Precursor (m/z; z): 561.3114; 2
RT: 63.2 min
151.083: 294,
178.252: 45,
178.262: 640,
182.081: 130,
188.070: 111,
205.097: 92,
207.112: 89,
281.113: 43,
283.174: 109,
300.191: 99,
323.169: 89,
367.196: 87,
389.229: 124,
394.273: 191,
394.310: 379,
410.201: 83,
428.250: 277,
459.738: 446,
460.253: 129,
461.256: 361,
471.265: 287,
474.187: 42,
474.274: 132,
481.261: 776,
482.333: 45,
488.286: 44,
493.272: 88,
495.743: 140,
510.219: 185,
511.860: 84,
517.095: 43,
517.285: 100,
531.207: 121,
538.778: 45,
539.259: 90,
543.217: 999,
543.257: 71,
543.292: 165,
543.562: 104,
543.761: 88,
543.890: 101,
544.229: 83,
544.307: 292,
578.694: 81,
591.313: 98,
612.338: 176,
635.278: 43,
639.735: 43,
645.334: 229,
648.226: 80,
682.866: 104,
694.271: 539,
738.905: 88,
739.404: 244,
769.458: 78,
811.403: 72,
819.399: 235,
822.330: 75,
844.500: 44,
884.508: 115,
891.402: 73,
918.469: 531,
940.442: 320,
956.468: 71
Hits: no reliable match
A peptide near this m/z would explain some peaks: SVLQYGYEY [z=2] - y1 at 182.08, b3 at 300.19, b4 at 428.25, y3 at 474.19, y4 at 531.21, b5 at 591.31, y5 at 694.27, b7 at 811.40, y6 at 822.33, b8 at 940.44

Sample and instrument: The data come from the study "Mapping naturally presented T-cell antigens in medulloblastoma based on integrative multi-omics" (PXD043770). The sample comes from Homo sapiens. Recorded for this sample: material: brain tumor tissue; clinical group: medulloblastoma; extract: HLA class I immunoprecipitation (W6/32). No enzymatic digestion preceded the measurement of these peptides. The peptide ions were fragmented by CID; the mass spectrometer was Orbitrap Fusion Lumos.